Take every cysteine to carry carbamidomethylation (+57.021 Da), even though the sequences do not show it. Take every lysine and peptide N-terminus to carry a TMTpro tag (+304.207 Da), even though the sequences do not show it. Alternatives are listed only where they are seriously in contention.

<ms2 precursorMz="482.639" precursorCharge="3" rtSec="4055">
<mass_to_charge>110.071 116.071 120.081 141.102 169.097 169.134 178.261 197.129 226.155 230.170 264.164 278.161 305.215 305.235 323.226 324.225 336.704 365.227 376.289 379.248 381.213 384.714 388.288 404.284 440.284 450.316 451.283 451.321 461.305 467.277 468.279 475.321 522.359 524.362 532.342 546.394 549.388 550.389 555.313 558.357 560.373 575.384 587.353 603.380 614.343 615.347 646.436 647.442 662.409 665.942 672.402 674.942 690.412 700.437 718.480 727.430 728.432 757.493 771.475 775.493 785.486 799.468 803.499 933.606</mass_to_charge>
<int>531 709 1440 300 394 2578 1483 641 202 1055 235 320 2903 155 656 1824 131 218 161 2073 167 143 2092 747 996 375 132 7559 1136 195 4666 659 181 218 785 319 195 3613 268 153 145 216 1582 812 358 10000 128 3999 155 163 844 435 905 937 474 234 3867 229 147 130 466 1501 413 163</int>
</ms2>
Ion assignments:
- y(1), 451.321
- y(2), 550.389
- y(3), 647.442
- y(3)++, 324.225
- y(4), 718.480
- b(1), 468.279
- b(2), 615.347
- b(3), 728.432
- b(4), 799.468
- a(1), 440.284
- a(2), 587.353
- a(3), 700.437
- a(4), 771.475
- int AP-CO, 141.102
- int AP, 169.097
- int PV-CO, 169.134
- int PV, 197.129
- immonium F, 120.081
- intact tag, 305.215
Putative peptide: YFIAPVK
ID confidence: very high
Mods: only the fixed ones
Calculated monoisotopic mass: 1444.8939 Da
Matched intensity: 70%
Bond coverage: 6 of 6
From protein: Laminin subunit gamma-1 (Lamc1, P02468)
Residues: 556-562
Protein's organism: Mus musculus
Order not fixed by the main ion series: none

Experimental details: The origin of the sample is Mus musculus. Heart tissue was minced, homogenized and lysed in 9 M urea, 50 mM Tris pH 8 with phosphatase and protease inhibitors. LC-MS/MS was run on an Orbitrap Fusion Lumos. Conditions of this sample: material: heart. Cleaved with trypsin. The measurements used Orbitrap Fusion Lumos as the mass spectrometer and HCD for fragmentation.